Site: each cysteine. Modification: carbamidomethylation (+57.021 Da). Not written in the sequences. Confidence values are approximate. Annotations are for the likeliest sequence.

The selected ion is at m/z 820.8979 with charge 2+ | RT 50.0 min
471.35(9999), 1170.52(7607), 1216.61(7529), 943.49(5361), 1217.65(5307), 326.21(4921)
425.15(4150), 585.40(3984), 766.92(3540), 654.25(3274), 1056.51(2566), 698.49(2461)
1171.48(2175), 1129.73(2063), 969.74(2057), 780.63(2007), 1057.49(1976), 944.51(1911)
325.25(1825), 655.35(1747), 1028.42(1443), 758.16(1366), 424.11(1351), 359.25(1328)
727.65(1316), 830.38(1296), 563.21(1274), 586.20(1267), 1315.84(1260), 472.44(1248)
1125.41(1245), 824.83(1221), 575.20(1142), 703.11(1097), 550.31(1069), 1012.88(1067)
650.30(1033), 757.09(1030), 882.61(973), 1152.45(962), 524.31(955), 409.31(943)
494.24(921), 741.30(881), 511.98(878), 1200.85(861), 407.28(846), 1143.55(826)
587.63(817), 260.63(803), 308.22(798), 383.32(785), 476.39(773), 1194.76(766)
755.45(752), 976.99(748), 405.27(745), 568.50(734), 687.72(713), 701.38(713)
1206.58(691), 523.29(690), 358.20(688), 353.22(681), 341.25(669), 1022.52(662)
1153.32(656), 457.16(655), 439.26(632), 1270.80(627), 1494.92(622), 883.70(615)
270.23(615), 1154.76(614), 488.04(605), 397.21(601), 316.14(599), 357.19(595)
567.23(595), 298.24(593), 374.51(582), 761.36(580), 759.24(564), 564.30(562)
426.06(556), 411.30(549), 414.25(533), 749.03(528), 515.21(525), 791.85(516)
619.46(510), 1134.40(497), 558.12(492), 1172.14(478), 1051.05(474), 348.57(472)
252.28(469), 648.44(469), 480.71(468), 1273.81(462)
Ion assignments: 471.35 y4+, 585.40 y5+, 698.49 y6+, 882.61 y8+, 969.74 y9+, 1129.73 y10+, 1216.61 y11+, 1315.84 y12+, 326.21 b2+, 425.15 b3+, 830.38 b7+, 943.49 b8+, 1056.51 b9+, 1170.52 b10+, 1494.92 b13+, 357.19 y3-NH3+, 568.50 y5-NH3+, 308.22 b2-H2O+, 407.28 b3-H2O+, 494.24 b4-H2O+, 654.25 b5-H2O+, 741.30 b6-H2O+, 1152.45 b10-H2O+, 298.24 a2+, 397.21 a3+, 426.06 b3+ iso1, 472.44 y4+ iso1, 586.20 y5+ iso1, 655.35 b5-H2O+ iso1, 883.70 y8+ iso1, 944.51 b8+ iso1, 1057.49 b9+ iso1, 1153.32 b10-H2O+ iso1, 1171.48 b10+ iso1, 1217.65 y11+ iso1
Hits:
1. [Formyl]-CHVSCSALLNPNLK	0.85
Chemical formula: C68H113N21O22S2
Mass error: +0.1 ppm
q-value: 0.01
From protein: Lysozyme like 4 (LYZL4, A0A8D1GZ77)
Position in protein: 91-104
Neutral mass: 1639.781 Da
Order taken from the database: C1-H2, P11-L13

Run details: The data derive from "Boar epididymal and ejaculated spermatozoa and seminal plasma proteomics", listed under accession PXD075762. The origin of the sample is Sus scrofa domesticus. The study characterises the proteomes of boar epididymal spermatozoa, ejaculated spermatozoa and seminal plasma to identify seminal plasma proteins bound to ejaculated sperm. Pooled samples from several boars were separated by SDS-PAGE into 20 gel bands each, and each band was analysed by nanoLC-MS/MS, in technical triplicate for the sperm samples. Digested with trypsin. Mass spectrometer LTQ Orbitrap Velos, fragmentation CID. Low-resolution MS/MS; allow 0.5 m/z on fragment masses.